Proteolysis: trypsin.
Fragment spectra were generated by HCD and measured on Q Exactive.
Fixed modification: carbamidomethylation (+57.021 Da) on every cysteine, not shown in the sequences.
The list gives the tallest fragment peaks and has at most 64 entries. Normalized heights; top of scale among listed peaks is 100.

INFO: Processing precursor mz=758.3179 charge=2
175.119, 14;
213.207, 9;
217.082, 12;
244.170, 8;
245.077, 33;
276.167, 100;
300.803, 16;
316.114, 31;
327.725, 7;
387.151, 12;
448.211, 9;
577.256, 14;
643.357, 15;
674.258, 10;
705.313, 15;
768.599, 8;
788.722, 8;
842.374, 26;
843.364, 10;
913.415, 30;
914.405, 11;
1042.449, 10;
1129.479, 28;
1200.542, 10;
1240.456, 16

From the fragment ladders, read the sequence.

Taking the precursor at m/z 758.3179 with its charge of 2+, we get a neutral mass of 1514.621 Da.

From the C-terminus, the y series, with water plus one proton (19.018) as its origin:
y1 175.119: +156.101 = R
y2 276.167: +101.048 = T
y4 448.211: +172.044 = a gap, perhaps D + G
y5 577.256: +129.045 = E
y6 705.313: +128.057 = Q
y7 842.374: +137.061 = H
y8 913.415: +71.041 = A
y9 1042.449: +129.034 = E
y10 1129.479: +87.030 = S
How far from the last y ion to MH+? 386.15 = residues not identified by this step

b ions, from the N-terminus, starting at a proton (1.007):
b2 245.077: +244.070 = a gap, perhaps D + E, or M(+15.99) + P
b3 316.114: +71.037 = A
b4 387.151: +71.037 = A
b(n) 674.258: +287.107 = a gap, perhaps T + W
b(n) 1240.456: +566.198 = residues not identified by this step
From the final b ion to the full peptide (MH+, water subtracted): 257.16 = a gap, perhaps R + T

Combined: (244.070 Da)AASEAHQE(172.044 Da)TR. These steps give only the mass of each gap.

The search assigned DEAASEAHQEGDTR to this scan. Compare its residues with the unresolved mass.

DE weighs 244.070, for the gap of 244.070.
GD weighs 172.048, for the gap of 172.044.
Its calculated mass is 1514.623 Da, and the precursor gives 1514.621.

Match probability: 0.99
Ions assigned: 175.12 y1; 276.17 y2; 448.21 y4; 577.26 y5; 705.31 y6; 842.37 y7; 913.42 y8; 1042.45 y9; 1129.48 y10; 1200.54 y11; 245.08 b2; 316.11 b3; 387.15 b4; 674.26 b7; 1240.46 b12; 217.08 a2